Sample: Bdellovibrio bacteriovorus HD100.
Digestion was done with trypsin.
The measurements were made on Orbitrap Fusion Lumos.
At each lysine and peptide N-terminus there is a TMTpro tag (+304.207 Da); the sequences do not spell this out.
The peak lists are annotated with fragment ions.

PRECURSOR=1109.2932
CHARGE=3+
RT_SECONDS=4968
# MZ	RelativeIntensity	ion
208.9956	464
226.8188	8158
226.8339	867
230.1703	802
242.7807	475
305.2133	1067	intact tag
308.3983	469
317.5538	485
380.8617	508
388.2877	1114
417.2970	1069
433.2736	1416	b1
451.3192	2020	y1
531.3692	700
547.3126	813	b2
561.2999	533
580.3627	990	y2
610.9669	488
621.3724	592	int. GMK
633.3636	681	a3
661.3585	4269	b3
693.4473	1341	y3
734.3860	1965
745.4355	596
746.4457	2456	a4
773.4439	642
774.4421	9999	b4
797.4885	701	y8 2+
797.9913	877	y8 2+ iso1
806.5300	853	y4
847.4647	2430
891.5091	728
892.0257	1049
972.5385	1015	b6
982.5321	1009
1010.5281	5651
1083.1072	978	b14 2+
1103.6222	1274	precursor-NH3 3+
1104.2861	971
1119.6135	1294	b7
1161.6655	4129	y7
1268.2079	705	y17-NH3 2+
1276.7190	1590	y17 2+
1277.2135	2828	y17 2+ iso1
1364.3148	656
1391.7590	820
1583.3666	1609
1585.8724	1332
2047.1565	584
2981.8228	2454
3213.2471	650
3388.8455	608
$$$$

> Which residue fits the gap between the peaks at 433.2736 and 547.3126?
Gap of 114.0390 observed, consistent with residue mass 114.0429 for asparagine (N).

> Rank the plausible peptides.
QNNIPTFPTQVGMKPEEILEK
Match confidence: 0.99

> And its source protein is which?
Signal recognition particle protein (srp54, Q6ML93), residues 160 to 180.